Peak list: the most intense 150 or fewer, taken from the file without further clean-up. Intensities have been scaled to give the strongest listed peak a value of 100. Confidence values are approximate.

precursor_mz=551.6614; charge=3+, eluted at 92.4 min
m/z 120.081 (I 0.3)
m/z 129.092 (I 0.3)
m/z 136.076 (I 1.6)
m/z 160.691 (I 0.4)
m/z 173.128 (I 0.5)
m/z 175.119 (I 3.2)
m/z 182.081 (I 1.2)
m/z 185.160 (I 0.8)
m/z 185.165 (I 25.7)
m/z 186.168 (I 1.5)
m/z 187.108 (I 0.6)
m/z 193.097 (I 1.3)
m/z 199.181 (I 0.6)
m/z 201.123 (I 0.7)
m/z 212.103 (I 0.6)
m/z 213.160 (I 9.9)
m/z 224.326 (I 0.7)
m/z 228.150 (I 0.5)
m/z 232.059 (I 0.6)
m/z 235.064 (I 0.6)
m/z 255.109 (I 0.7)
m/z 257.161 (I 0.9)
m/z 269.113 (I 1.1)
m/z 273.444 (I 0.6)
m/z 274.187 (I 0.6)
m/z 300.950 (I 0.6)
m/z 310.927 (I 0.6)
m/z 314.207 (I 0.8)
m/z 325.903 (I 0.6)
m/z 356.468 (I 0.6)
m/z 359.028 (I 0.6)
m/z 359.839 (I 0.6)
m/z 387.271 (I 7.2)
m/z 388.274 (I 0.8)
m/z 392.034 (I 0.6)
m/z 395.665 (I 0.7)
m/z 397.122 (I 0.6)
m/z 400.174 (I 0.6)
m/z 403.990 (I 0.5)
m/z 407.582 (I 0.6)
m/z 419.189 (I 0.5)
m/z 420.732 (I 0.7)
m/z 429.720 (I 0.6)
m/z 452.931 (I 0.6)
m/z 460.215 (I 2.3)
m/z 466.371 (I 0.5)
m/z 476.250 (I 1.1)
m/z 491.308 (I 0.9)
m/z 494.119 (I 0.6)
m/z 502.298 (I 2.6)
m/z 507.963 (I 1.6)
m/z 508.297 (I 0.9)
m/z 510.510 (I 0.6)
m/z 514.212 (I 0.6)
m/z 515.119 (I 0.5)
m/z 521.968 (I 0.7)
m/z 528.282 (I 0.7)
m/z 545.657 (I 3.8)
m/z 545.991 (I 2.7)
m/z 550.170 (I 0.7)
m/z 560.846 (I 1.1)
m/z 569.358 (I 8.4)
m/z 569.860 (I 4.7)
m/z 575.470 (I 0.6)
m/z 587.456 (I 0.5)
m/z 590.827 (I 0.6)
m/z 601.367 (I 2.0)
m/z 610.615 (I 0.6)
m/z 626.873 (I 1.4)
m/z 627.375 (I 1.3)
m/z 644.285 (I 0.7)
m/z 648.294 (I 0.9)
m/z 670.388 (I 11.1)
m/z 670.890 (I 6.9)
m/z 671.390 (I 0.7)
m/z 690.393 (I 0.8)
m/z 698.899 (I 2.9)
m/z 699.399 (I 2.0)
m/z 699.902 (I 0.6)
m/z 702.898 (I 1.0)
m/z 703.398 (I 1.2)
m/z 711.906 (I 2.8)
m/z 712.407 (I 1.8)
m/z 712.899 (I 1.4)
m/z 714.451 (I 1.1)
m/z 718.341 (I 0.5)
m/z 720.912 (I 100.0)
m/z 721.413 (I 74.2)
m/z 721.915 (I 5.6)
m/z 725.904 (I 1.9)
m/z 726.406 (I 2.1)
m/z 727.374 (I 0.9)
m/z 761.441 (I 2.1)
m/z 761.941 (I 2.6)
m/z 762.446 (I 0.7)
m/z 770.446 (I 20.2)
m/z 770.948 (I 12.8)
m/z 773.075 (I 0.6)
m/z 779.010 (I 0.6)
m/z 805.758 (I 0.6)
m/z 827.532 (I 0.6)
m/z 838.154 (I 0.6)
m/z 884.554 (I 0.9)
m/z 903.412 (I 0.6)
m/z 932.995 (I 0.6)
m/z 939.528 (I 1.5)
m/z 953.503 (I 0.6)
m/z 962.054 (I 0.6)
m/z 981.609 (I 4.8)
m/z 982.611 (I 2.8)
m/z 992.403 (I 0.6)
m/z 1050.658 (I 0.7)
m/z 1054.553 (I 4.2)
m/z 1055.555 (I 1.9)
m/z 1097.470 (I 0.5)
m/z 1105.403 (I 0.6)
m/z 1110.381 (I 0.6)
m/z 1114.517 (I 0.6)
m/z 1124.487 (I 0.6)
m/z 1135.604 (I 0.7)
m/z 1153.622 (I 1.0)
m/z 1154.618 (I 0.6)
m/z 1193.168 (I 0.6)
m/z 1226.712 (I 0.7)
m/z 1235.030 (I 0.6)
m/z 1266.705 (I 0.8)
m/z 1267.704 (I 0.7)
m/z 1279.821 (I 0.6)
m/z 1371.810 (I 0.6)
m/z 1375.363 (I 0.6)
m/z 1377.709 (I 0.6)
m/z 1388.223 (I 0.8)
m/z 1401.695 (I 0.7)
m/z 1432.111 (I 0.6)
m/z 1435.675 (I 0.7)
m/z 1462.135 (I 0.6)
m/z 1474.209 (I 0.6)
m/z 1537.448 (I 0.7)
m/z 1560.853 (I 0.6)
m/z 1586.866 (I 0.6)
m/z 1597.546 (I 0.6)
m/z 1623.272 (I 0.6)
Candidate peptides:
1) IVTSDRPGLLVDIVR - 0.99
Monoisotopic mass: 1651.9621 Da | Error: +0.2 ppm | Backbone bonds with an ion: 14 of 14 | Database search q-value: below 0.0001 | Protein: Uncharacterized protein (CHLRE_01g061077v5, A8JCS8) | Residues: 198-212
Identified fragments:
720.912 → y13^2
721.413 → y13^2 iso1
185.165 → a2
770.446 → y14^2
770.948 → y14^2 iso1
670.388 → y12^2
213.160 → b2
569.358 → y10^2
387.271 → y3
670.890 → y12^2 iso1
721.915 → y13^2 iso2
981.609 → y9
569.860 → y10^2 iso1
545.657 → prec-H2O^3
175.119 → y1
711.906 → y13-H2O^2
982.611 → y9 iso1
545.991 → prec-H2O^3 iso1
502.298 → y4
761.941 → y14-H2O^2 iso1
460.215 → TSDR internal
761.441 → y14-H2O^2
601.367 → y5
712.407 → y13-H2O^2 iso1
186.168 → a2 iso1
939.528 → b9
626.873 → y11^2
627.375 → y11^2 iso1
714.451 → y6
560.846 → y10-NH3^2
491.308 → y9^2
884.554 → y8
257.161 → y2-NH3
388.274 → y3 iso1
314.207 → b3
1266.705 → b12
690.393 → b13^2
201.123 → VT internal
671.390 → y12^2 iso2
1267.704 → b12 iso1
762.446 → y14-H2O^2 iso2
827.532 → y7
274.187 → y2
173.128 → VT-CO internal

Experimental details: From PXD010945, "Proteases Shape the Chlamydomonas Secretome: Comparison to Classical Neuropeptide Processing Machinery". The sample comes from Chlamydomonas reinhardtii. The sample: material: soluble secretome of mating gametes; extract: SDS-PAGE gel slice, tryptic digest. The digest was prepared with trypsin. The experiment used Orbitrap Fusion as its mass spectrometer.